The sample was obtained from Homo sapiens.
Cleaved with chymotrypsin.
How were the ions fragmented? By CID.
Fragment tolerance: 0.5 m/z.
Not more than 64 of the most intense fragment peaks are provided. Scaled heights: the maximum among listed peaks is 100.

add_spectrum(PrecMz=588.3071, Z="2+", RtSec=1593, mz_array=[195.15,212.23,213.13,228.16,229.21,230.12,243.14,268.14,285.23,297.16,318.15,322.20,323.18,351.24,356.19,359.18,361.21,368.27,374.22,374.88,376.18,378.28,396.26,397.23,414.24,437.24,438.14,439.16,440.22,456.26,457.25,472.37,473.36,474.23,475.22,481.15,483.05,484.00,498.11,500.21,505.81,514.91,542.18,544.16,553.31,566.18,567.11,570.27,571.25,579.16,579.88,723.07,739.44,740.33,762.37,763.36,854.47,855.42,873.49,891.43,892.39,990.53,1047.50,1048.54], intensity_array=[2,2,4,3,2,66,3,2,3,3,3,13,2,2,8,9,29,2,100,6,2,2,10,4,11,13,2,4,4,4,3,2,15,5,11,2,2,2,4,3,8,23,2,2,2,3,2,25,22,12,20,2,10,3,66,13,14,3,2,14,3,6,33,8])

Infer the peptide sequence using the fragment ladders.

The 2+ precursor ion, m/z 588.3071, has neutral mass 1174.600 Da.

y ladder from the C-terminus, baseline water + proton = 19.018:
y2 322.20: +303.18 = a gap that may be F + R, or M(+15.99) + R (this step gives no order)
y3 437.24: +115.04 = D
y4 566.18: +128.94 = E
y6 762.37: +196.19 = a gap that may be P + V (this step gives no order)
y7 891.43: +129.06 = E
y8 990.53: +99.10 = V
y9 1047.50: +56.97 = G
Gap from the last y ion to MH+: 128.11 = K/Q

The b series is read from the N-terminus and starts from a proton (1.007):
b 285.23: +284.22 = a gap that may be F + H, or H + M(+15.99), or K/Q + R (this step gives no order)
b 414.24: +129.01 = E
b 739.44: +325.20 = a gap, left open
b 854.47: +115.03 = D
Between the last b ion and the whole peptide (MH+ - H2O): 303.13 = a gap that may be F + R, or M(+15.99) + R (this step gives no order)

Partial sequence: (K/Q)GVE<gap 196.19>ED<gap 303.18>.

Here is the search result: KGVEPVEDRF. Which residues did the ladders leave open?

The gap of 196.19 is PV, calculated 196.121.
The gap of 303.18 is RF, calculated 303.170.
The peptide's calculated mass is 1174.598 Da.

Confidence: 0.99
Assignments: 322.20 (y2), 437.24 (y3), 566.18 (y4), 762.37 (y6), 891.43 (y7), 990.53 (y8), 1047.50 (y9), 285.23 (b3), 414.24 (b4), 739.44 (b7), 854.47 (b8), 505.81 (b9 2+), 268.14 (b3-NH3), 396.26 (b4-H2O), 579.16 (precursor-H2O 2+), 438.14 (y3 isotope), 740.33 (b7 isotope), 763.36 (y6 isotope), 855.42 (b8 isotope), 892.39 (y7 isotope), 1048.54 (y9 isotope)